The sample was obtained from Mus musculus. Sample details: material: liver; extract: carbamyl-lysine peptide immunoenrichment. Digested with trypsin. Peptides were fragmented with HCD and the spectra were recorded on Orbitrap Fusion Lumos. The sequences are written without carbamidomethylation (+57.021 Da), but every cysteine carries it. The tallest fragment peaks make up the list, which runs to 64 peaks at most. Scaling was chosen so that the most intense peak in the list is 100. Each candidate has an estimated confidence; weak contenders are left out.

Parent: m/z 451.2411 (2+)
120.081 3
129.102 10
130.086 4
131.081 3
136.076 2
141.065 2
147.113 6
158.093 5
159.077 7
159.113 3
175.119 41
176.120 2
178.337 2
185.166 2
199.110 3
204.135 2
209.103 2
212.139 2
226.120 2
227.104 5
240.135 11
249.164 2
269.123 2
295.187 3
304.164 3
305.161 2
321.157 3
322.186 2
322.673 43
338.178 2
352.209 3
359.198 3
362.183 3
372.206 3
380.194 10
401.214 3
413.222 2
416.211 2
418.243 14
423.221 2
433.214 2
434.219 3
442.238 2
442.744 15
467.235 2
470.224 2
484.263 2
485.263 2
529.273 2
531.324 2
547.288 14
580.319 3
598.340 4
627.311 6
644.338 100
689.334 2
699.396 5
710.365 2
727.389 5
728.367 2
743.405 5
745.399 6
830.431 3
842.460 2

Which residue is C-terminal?
Arginine (R)

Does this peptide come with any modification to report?
No, none.

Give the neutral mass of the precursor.
900.468 Da, obtained as 2 × (m/z − 1.00728).

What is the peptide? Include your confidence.
ASVPEKDR 99%

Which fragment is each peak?
175.119 (y1), 418.243 (y3), 547.288 (y4), 644.338 (y5), 322.673 (y5 2+), 743.405 (y6), 372.206 (y6 2+), 830.431 (y7), 159.077 (b2), 158.093 (y1-NH3), 401.214 (y3-NH3), 529.273 (y4-H2O), 627.311 (y5-NH3), 141.065 (b2-H2O), 240.135 (b3-H2O), 131.081 (a2), 442.238 (precursor-H2O 2+), 199.110 (int PE-CO), 227.104 (int PE), 470.224 (int PEKD), 176.120 (y1 isotope)

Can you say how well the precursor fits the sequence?
The mass error is +1.3 ppm, as the calculated m/z is 451.2405.

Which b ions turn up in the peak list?
b2.